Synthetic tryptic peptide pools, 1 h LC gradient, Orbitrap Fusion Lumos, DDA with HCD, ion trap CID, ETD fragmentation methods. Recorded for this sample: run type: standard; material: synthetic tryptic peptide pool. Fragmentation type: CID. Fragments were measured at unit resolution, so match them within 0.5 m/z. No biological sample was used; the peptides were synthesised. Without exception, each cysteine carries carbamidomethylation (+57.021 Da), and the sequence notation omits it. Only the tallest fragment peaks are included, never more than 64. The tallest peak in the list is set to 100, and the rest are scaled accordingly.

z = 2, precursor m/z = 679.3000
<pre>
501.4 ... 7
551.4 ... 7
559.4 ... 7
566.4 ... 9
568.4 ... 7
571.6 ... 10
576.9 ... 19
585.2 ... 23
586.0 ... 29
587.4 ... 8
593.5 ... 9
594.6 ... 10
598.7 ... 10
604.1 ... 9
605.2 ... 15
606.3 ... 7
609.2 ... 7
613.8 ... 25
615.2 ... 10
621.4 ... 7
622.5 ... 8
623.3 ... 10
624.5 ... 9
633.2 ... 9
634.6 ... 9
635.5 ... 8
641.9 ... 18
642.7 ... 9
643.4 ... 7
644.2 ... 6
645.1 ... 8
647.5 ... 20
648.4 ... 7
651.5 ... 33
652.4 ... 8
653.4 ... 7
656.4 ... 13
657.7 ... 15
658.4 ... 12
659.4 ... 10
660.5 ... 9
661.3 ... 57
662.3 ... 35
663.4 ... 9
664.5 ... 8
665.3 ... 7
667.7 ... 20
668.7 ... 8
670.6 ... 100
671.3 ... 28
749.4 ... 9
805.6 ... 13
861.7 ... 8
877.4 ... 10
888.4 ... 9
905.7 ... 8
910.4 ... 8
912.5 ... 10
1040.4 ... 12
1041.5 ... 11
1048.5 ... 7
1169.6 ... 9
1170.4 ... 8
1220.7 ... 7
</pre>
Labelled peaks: y5 = 593.5; y6 = 749.4; y7 = 912.5; y10(2+) = 622.5; b5 = 609.2; b8 = 1040.4; b9 = 1169.6; p-H2O(2+) = 670.6
Top hit: NDSEYRQFEGL, 90%
Modified residues: none; Calculated mass: 1356.5946 Da; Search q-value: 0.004; Cleavage: one end was not made by the enzyme; Residues the ladder does not order: D2-E4, Q7-F8, G10-L11